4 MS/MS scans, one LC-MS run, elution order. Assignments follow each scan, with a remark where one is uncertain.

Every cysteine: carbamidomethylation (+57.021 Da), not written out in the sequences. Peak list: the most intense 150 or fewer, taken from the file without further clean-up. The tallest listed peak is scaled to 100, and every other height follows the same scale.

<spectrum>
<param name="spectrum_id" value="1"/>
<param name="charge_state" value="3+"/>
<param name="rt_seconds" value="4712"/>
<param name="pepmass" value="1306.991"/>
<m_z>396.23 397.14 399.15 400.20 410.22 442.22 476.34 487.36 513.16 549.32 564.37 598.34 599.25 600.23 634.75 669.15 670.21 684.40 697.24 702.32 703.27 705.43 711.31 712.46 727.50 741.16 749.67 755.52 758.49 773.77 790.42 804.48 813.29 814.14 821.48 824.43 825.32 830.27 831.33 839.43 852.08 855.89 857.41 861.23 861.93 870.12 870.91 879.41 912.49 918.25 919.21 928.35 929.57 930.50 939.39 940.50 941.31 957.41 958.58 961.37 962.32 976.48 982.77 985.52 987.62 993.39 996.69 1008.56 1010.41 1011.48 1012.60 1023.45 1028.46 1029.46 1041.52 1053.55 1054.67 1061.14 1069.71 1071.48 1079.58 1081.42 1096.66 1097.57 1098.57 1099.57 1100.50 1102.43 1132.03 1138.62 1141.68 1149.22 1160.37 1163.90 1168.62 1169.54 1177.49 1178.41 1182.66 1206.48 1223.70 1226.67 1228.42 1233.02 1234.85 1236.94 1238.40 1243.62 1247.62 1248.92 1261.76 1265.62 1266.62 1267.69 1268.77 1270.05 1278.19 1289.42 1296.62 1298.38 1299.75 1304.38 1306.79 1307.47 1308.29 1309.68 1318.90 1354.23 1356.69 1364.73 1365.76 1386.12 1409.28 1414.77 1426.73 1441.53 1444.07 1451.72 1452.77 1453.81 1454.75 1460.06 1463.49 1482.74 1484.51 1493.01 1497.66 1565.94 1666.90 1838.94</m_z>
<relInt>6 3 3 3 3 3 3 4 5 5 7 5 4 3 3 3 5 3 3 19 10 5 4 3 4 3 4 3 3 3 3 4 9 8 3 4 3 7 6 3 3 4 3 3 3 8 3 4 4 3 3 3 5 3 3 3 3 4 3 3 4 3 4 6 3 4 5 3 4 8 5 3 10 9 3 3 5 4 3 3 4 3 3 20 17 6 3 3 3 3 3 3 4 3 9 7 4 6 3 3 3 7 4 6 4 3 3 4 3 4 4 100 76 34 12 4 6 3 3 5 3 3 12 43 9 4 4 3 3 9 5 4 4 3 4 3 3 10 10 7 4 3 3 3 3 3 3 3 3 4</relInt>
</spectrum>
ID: QKGDTPASATAPTEAAQ[Deamidated]IISAAGDTLSVPAPAVQPEESLK - 0.35; or QKGDTPASATAPTEAAQIISAAGDTLSVPAPAVQ[Deamidated]PEESLK - 0.15; or QKGDTPASATAPTEAAQIISAAGDTLSVPAPAVQPEESLK with an M+1 precursor - 0.10; or Q[Deamidated]KGDTPASATAPTEAAQIISAAGDTLSVPAPAVQPEESLK - 0.05
Identified fragments for the first candidate:
- 702.32: y6
- 1097.57: y10
- 1168.62: y11 +A
- 1265.62: y12 +P
- 1364.73: y13 +V
- 1451.72: y14 +S
- 957.41: b10
- 1028.46: b11 +A
- 1426.73: b15
- 1497.66: b16 +A
- 813.29: y7-NH3
- 1079.58: y10-H2O
- 939.39: b10-H2O
- 1010.41: b11-H2O
- 1011.48: b11-NH3
- 703.27: y6 isotope
- 958.58: b10 isotope
- 1012.60: b11-NH3 isotope
- 1098.57: y10 isotope
- 1169.54: y11 isotope
- 1266.62: y12 isotope
- 1365.76: y13 isotope
- 1452.77: y14 isotope

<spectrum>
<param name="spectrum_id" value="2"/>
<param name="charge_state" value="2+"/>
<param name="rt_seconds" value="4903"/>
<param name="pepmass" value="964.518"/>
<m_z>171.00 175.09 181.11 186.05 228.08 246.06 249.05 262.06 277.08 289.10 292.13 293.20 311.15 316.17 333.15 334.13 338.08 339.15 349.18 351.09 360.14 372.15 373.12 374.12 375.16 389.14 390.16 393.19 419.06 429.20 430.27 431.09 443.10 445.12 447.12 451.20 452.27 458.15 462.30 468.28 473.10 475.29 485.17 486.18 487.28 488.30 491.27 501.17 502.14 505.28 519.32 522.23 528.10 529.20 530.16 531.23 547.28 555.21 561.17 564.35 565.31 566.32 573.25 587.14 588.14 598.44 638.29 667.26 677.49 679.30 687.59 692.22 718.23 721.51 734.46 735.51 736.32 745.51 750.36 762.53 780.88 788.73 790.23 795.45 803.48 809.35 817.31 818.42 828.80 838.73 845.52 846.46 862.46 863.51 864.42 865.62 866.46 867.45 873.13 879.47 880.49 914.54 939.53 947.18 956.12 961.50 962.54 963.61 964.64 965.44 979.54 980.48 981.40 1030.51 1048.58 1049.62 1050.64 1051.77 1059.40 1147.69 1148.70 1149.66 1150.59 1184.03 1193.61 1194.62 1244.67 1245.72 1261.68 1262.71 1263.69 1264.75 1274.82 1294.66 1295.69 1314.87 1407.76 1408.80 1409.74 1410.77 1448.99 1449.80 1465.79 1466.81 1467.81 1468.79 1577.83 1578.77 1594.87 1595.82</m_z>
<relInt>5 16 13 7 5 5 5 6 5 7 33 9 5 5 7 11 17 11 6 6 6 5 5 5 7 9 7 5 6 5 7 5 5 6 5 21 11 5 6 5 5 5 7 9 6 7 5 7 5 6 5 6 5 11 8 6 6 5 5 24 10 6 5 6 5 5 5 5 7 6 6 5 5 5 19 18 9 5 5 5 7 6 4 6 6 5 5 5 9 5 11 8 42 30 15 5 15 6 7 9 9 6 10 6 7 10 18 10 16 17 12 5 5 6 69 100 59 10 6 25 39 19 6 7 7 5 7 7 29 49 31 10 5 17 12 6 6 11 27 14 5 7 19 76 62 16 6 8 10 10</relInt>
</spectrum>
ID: GLYQGFN[Deamidated]VSVQGIIIYR - 0.90
Identified fragments:
- 175.09: y1 +R
- 338.08: y2 +Y
- 451.20: y3 +I
- 564.35: y4 +I
- 677.49: y5 +I
- 734.46: y6 +G
- 862.46: y7 +Q
- 961.50: y8 +V
- 1048.58: y9 +S
- 1147.69: y10 +V
- 1262.71: y11 +N[Deamidated]
- 1409.74: y12 +F
- 1466.81: y13 +G
- 1594.87: y14 +Q
- 879.47: y15^2 +Y
- 171.00: b2 +GL
- 334.13: b3 +Y
- 462.30: b4 +Q
- 519.32: b5 +G
- 880.49: b8 +FN[Deamidated]V
- 547.28: y4-NH3
- 845.52: y7-NH3
- 1030.51: y9-H2O
- 1244.67: y11-H2O
- 1245.72: y11-NH3
- 1577.83: y14-NH3
- 316.17: b3-H2O
- 445.12: b4-NH3
- 501.17: b5-H2O
- 491.27: a5
- 638.29: a6
- 565.31: y4 isotope
- 863.51: y7 isotope
- 1263.69: y11 isotope
- 1410.77: y12 isotope
- 1467.81: y13 isotope
- 1595.82: y14 isotope

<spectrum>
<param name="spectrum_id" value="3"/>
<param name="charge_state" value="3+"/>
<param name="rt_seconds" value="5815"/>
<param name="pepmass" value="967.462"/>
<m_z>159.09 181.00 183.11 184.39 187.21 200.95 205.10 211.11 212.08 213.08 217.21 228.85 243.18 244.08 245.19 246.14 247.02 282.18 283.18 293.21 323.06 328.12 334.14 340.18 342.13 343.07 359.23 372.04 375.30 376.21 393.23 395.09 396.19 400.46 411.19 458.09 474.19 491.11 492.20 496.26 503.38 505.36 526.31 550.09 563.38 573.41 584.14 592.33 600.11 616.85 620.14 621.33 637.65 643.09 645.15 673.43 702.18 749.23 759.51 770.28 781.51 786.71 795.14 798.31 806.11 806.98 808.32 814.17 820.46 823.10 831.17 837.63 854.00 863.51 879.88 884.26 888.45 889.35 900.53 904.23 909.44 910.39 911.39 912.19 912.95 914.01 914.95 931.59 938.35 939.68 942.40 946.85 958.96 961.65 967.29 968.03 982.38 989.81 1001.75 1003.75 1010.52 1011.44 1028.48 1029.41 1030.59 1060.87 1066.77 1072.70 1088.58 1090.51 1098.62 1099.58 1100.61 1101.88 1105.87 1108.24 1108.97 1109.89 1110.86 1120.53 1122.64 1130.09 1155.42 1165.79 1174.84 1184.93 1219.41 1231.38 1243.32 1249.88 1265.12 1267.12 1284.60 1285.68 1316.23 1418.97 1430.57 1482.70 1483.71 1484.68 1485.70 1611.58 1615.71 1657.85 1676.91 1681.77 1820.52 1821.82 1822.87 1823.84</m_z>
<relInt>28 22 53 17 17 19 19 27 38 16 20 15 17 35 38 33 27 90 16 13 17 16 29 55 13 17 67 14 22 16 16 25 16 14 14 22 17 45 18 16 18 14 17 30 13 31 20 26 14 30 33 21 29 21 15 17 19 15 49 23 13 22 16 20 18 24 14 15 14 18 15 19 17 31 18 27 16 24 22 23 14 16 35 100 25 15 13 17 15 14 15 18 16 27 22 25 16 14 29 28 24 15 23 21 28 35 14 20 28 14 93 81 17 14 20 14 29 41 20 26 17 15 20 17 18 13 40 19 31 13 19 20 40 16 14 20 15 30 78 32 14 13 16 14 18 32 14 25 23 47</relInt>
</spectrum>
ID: FGEENIEVYHSYFWPLEWTIPSR with an M+1 precursor - 0.90
Identified fragments:
- 359.23: y3 +PSR
- 573.41: y5 +TI
- 759.51: y6 +W
- 888.45: y7 +E
- 1001.75: y8 +L
- 1098.62: y9 +P
- 550.09: y9^2
- 1284.60: y10 +W
- 1681.77: y13 +SYF
- 1105.87: y17^2
- 1219.41: y19^2 +NI
- 205.10: b2 +FG
- 334.14: b3 +E
- 1615.71: b13
- 808.32: b13^2
- 159.09: immonium W
- 1099.58: y9 isotope
- 1285.68: y10 isotope

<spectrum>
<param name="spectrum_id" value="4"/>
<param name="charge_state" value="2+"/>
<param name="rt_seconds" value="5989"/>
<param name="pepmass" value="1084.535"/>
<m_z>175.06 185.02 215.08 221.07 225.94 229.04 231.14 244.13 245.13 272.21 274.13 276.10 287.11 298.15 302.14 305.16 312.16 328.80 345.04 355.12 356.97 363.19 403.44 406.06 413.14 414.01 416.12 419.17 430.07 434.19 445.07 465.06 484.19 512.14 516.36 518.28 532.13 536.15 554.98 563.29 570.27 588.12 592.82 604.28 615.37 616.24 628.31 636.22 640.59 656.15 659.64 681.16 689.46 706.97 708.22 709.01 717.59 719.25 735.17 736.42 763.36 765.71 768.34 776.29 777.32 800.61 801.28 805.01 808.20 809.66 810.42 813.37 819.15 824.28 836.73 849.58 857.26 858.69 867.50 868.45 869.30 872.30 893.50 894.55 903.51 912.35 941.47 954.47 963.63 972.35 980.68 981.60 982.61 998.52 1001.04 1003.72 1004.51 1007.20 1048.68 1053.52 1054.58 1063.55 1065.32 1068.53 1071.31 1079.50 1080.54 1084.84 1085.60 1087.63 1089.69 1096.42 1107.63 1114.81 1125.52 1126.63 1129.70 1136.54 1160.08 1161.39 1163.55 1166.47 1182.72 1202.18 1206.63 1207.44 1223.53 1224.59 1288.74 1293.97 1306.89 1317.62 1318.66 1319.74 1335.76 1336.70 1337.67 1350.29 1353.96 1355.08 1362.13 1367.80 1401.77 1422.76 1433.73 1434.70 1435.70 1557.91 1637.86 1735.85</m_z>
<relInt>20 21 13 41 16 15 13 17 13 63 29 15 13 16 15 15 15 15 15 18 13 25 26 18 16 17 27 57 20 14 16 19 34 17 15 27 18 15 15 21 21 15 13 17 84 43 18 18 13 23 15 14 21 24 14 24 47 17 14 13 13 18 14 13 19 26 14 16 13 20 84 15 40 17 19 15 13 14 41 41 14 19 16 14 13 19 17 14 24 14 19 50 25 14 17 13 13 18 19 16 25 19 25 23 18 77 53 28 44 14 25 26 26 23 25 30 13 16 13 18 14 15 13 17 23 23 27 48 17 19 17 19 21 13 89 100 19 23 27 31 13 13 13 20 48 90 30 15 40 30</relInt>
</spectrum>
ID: TFGGAPGFPLGSPLSS[Phospho]PVFPR - 0.85; or TFGGAPGFPLGSPLS[Phospho]SPVFPR - 0.10
Identified fragments for the first candidate:
- 175.06: y1 +R
- 272.21: y2 +P
- 419.17: y3 +F
- 518.28: y4 +V
- 615.37: y5 +P
- 1079.50: y9
- 1166.47: y10 +S
- 1223.53: y11 +G
- 1336.70: y12 +L
- 1433.73: y13 +P
- 717.59: y13^2
- 1637.86: y15 +GF
- 903.51: y17^2 +AP
- 363.19: b4
- 434.19: b5 +A
- 981.60: y9-H3PO4
- 1068.53: y10-H3PO4
- 1125.52: y11-H3PO4
- 1318.66: y12-H2O
- 1335.76: y13-H3PO4
- 819.15: y16-H3PO4^2
- 231.14: b2-H2O
- 416.12: b5-H2O
- 570.27: b7-H2O
- 221.07: a2
- 616.24: y5 isotope
- 1080.54: y9 isotope
- 1319.74: y12-H2O isotope
- 1337.67: y12 isotope

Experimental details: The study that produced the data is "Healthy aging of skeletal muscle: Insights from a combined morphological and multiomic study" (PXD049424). Sample source (organism): Homo sapiens. Cryosections lysed in SDS buffer with sonication, reduced (TCEP), alkylated (IAA), S-Trap trypsin digestion; nano-LC C18 120 min gradient, DIA acquisition on Orbitrap with iRT standards; MaxQuant library-based LFQ. Experimental condition: material: skeletal muscle biopsy; clinical group: healthy (no neuromuscular disorder); extract: whole tissue protein lysate, tryptic digest. Proteins were cut into peptides with trypsin. Instrument: Orbitrap Fusion Lumos (fragmentation by HCD). Fragment masses are of low resolution, good to about 0.5 m/z.